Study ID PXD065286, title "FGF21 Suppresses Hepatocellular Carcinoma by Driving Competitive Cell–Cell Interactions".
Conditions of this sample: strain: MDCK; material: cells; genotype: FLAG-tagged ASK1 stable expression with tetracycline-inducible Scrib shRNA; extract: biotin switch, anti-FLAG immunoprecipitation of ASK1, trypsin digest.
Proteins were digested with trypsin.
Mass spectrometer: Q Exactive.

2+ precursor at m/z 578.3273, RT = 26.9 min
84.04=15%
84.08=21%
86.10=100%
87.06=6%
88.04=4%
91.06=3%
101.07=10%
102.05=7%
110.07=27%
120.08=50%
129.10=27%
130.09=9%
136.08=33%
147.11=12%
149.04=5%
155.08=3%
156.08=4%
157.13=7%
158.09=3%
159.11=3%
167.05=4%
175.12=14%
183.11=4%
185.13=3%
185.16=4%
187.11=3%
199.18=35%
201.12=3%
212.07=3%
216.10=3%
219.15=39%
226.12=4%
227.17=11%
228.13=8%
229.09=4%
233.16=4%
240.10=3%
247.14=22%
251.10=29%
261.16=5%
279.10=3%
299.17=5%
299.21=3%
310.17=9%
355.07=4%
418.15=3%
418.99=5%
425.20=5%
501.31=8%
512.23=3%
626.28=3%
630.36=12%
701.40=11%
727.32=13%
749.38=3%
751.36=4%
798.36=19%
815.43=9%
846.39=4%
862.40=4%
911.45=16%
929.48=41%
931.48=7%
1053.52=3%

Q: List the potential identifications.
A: IINNAENLVR [very strong]

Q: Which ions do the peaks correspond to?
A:
84.04  immonium E-H2O
86.10  immonium L/I
87.06  immonium N
102.05  immonium E
158.09  y1-NH3
175.12  y1
199.18  a2
227.17  b2
501.31  y4
630.36  y5
751.36  b7-H2O
815.43  y7
929.48  y8
Probable co-eluting peptide: VFLATNSDYK (2+), giving y1 147.11, b2 247.14, y2 310.17, y3 425.20, y4 512.23, y5 626.28, y6 727.32, y7 798.36, y8 911.45